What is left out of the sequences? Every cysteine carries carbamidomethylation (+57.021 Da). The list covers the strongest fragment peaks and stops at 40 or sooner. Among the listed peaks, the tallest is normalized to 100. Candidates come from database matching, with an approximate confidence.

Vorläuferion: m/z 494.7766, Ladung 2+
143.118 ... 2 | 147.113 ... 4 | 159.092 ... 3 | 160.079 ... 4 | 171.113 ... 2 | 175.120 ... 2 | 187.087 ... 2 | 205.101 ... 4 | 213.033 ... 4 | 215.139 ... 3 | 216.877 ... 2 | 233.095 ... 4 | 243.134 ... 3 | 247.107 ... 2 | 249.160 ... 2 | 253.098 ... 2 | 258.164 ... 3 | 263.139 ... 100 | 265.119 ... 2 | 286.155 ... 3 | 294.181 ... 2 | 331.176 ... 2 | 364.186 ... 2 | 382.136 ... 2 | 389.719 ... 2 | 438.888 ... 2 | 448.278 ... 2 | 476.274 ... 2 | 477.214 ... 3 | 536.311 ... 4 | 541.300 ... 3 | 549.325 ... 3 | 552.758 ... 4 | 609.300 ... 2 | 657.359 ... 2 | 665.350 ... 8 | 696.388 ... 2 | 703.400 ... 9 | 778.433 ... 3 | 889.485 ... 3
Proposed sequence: VWVQSLEK
Certainty: 0.90
Modified residues: none | Monoisotopic mass: 987.5389 Da | Precursor mass error: -0.3 ppm | Intensity explained: 12% | Cleavages seen: 4 of 7 | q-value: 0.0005
Peak annotations: 147.113 = y1, 159.092 = immonium W, 258.164 = a2, 286.155 = b2, 476.274 = y4, 703.400 = y6, 889.485 = y7

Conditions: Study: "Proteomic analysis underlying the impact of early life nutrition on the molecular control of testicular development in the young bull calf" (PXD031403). This sample is of Bos taurus origin. Sample conditions: material: testes parenchyma. Digest: trypsin. Spectra from Q Exactive, fragmentation method HCD.